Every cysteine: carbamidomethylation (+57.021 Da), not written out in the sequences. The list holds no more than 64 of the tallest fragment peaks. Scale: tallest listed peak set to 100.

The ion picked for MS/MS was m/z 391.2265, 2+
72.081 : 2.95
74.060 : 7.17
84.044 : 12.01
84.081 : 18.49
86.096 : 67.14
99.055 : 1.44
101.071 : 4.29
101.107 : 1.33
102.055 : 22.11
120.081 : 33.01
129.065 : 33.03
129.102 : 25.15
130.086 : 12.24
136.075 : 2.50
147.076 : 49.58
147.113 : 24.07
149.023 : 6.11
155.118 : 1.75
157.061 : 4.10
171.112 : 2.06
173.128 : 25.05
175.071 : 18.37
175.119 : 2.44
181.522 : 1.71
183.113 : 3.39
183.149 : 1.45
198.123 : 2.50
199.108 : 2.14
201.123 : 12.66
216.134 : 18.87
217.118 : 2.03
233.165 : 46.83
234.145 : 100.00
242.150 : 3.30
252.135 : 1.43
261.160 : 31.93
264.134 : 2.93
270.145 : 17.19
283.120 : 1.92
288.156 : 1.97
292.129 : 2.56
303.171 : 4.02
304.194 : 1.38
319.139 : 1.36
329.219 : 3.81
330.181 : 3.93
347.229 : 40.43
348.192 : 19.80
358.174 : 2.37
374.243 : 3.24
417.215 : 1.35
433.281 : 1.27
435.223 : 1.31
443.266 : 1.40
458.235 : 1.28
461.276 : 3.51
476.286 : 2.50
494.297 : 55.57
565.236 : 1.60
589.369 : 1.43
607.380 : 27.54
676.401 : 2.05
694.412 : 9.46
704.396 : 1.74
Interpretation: SSLFISK [0.70] / SSLFLSK [0.30]
I/L variants: identical fragment masses.
Observed mass: 780.438 Da
Explained peaks under the best match:
234.145 → y2
86.096 → imm(L/I)
494.297 → y4
147.076 → a2
233.165 → int LF-CO
347.229 → y3
120.081 → imm(F)
261.160 → int LF
607.380 → y5
129.102 → y1-H2O
173.128 → int SL-CO
147.113 → y1
348.192 → int SLF
216.134 → y2-H2O
84.081 → imm(K-NH3)
175.071 → b2
270.145 → b3-H2O
201.123 → int SL
130.086 → y1-NH3
694.412 → y6
157.061 → b2-H2O
330.181 → int SLF-H2O
329.219 → y3-H2O
461.276 → int SLFI
183.113 → int SL-H2O
374.243 → int LFI
476.286 → y4-H2O
676.401 → y6-H2O
217.118 → y2-NH3
288.156 → b3
589.369 → y5-H2O
304.194 → y5++
417.215 → b4-H2O
101.107 → imm(K)
435.223 → b4

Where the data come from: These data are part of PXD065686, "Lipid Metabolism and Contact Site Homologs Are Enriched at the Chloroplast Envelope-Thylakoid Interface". Sample: Lathyrus oleraceus. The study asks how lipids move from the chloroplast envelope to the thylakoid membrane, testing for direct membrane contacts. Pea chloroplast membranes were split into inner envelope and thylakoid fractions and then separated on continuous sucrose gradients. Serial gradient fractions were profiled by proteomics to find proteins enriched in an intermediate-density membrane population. Sample conditions: material: chloroplast membrane fraction; extract: sucrose gradient membrane fraction, in-gel tryptic digest. The protease here was trypsin. Acquisition was done on Orbitrap Eclipse.